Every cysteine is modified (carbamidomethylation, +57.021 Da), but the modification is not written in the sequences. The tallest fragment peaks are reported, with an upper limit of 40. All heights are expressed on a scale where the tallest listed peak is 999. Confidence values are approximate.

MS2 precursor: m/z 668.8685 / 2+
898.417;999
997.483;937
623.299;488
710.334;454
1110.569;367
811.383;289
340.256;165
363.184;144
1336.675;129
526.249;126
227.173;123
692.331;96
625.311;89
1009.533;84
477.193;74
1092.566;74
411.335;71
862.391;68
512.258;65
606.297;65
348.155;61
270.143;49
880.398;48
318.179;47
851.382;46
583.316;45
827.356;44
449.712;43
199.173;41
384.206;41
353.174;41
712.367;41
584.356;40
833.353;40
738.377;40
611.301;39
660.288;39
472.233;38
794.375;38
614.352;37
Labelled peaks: 363.18 is y3 +SEK, 526.25 is y4 +Y, 623.30 is y5 +P, 710.33 is y6 +S, 811.38 is y7 +T, 898.42 is y8 +S, 449.71 is y8(2+), 997.48 is y9 +V, 1110.57 is y10 +I, 227.17 is b2 +LL, 340.26 is b3 +I, 692.33 is y6-H2O, 880.40 is y8-H2O, 1092.57 is y10-H2O, 348.16 is internal SPY
First choice: LLIVSTSPYSEK, probability 99%
Formula: C61H101N13O20
Matched intensity: 77%
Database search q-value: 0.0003
Source protein: RuvB-like 2 (Ruvbl2, Q9WTM5)
Organism: Mus musculus

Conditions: Source species: Mus musculus. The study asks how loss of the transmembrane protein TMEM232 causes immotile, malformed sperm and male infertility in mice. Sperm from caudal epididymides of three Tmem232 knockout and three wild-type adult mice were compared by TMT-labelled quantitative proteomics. Sample details: material: sperm from caudal epididymis; time: 8 weeks old; multiplexed genotypes: Tmem232 knockout and wild type. The protein sample was treated with trypsin for digestion. Spectra were acquired on timsTOF Pro. Peaks come from MaxQuant's processed lists, in which most multiply charged fragments are given as 1+.